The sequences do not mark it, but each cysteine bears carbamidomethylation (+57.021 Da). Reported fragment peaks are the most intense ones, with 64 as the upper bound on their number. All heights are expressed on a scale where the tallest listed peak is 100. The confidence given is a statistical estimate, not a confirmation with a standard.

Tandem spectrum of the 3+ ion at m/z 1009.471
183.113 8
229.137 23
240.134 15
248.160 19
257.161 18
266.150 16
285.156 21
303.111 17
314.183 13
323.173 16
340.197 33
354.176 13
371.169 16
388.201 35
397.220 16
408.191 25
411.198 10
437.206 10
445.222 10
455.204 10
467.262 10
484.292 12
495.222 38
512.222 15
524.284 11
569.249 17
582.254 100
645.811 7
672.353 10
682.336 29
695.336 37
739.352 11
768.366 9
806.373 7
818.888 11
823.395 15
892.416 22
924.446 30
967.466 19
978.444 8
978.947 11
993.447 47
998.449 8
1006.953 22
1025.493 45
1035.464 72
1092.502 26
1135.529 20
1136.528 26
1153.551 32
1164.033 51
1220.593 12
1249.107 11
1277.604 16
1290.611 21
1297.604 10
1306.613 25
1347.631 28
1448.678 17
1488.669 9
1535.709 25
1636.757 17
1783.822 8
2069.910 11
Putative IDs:
#1 GMGGLGGGLGSLGGGDFTSTGHQTTQISSCTK: very strong
Modifications: only the fixed ones
Backbone bonds with an ion: 22 of 31
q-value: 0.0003
Protein: Fibrinogen alpha chain (LOC106578169, A0A1S3N9Y0)
Taxon: Salmo salar
Observed mass: 3025.391 Da
Annotated peaks:
y2	248.16
y3	408.19
y4	495.22
y5	582.25
y6	695.34
y7	823.40
y8	924.45
y9	1025.49
y10	1153.55
y11	1290.61
y11^2	645.81
y12	1347.63
y13	1448.68
y14	1535.71
y14^2	768.37
y15	1636.76
y15^2	818.89
y16	1783.82
y16^2	892.42
y18^2	978.44
y19^2	1006.95
y20	2069.91
y20^2	1035.46
y22^2	1135.53
y23^2	1164.03
y26^2	1277.60
b4	303.11
y7-NH3	806.37
y10-NH3	1136.53
y19-NH3^2	998.45
y27-NH3^2	1297.60
b6-H2O	455.20
b7-H2O	512.22
b8-H2O	569.25
b9-H2O	682.34
b10-H2O	739.35
int(GGLG)	285.16
int(FTST)	437.21
y18^2 13C	978.95

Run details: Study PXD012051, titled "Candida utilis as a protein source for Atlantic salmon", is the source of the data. Sample from Salmo salar. Experimental condition: material: blood plasma. Digestion was done with trypsin. Analysis was carried out on Q Exactive.